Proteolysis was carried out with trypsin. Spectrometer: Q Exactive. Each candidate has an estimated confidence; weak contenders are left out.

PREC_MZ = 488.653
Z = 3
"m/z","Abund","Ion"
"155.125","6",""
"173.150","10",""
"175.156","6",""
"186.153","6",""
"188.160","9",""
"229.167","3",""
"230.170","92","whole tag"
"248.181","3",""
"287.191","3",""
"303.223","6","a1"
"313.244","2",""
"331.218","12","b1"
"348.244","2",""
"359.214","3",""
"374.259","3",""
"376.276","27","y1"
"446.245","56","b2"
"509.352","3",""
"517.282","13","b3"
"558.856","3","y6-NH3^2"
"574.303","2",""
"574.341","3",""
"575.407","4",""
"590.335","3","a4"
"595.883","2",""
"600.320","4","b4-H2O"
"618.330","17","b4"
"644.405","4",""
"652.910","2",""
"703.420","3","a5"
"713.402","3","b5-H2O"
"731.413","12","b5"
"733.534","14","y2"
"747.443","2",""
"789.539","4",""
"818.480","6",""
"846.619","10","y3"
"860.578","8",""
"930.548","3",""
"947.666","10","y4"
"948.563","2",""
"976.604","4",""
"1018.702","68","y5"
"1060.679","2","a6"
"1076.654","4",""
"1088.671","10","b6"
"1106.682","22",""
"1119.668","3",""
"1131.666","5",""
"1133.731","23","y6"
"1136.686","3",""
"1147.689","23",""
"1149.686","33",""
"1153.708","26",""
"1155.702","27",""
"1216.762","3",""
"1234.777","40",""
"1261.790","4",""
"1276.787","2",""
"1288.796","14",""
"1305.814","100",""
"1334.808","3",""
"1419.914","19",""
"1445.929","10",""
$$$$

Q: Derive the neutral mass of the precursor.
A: With 1.00728 as the proton mass, (m/z − 1.00728) × 3 = 1462.937 Da.

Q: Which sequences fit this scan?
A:
1) [TMT6plex]-TDATIK[TMT6plex]K[TMT6plex] 99%

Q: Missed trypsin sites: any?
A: 1, namely after K6.

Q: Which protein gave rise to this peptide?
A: Fibrinogen-binding protein (fib, P0C6P2), residues 101 to 107 (other genes whose proteins hold it: 3).